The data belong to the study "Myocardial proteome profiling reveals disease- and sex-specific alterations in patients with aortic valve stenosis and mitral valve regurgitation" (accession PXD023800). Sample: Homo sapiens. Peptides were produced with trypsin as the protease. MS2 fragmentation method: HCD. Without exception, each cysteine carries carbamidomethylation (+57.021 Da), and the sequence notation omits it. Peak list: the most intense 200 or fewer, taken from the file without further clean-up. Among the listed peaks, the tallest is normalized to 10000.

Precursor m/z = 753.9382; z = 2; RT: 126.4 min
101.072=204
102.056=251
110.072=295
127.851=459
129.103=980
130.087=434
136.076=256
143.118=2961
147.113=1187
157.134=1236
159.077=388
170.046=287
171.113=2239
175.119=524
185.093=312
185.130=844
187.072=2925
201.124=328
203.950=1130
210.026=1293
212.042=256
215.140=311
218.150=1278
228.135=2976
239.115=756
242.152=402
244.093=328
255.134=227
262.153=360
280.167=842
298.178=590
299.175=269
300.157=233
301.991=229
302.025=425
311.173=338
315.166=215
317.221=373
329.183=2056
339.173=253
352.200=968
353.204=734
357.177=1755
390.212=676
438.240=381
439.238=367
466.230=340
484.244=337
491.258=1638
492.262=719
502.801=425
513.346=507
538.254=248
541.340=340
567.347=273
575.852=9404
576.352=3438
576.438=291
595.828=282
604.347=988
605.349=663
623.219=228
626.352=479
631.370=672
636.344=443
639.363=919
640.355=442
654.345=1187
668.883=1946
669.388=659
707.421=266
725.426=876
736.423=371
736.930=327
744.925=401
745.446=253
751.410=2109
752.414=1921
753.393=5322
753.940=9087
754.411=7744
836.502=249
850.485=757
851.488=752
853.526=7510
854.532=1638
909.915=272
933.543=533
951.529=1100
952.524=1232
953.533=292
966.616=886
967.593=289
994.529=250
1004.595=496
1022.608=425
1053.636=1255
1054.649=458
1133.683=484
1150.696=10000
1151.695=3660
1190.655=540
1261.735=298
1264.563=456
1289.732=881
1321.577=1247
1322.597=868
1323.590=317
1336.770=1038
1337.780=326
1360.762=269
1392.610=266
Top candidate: GIGEPSLPSRPVVAK
Chance of being right: 99%
PTMs: none; Precursor mass error: +3.5 ppm; Intensity explained: 65%; Bonds covered: 12 of 14; Protein match: Titin (TTN, Q8WZ42); Position in protein: 19404-19418; Order not shown by the fragments: S9-R10, P11-V12
Assignments: 102.056 imm(E), 129.103 y1-H2O, 130.087 y1-NH3, 143.118 a2, 147.113 y1, 159.077 GE-CO internal, 171.113 b2, 185.093 PS internal, 187.072 GE internal, 201.124 y2-NH3, 218.150 y2, 228.135 b3, 280.167 PSL-H2O internal, 298.178 PSL internal, 300.157 IGE internal, 317.221 y3, 329.183 a4, 357.177 b4, 513.346 y5, 567.347 y11-NH3 2+, 575.852 y11 2+, 576.352 y11 2+ isotope, 595.828 b12 2+, 626.352 a7, 631.370 y12-H2O 2+, 636.344 b7-H2O, 654.345 b7, 668.883 y13 2+, 669.388 y13 2+ isotope, 725.426 y14 2+, 744.925 precursor-H2O 2+, 751.410 b8, 752.414 b8 isotope, 753.940 precursor 2+, 836.502 y8-NH3, 853.526 y8, 854.532 y8 isotope, 966.616 y9, 994.529 b10, 1053.636 y10, 1133.683 y11-NH3, 1150.696 y11, 1151.695 y11 isotope, 1190.655 b12, 1261.735 y12-H2O, 1289.732 b13, 1336.770 y13, 1337.780 y13 isotope, 1360.762 b14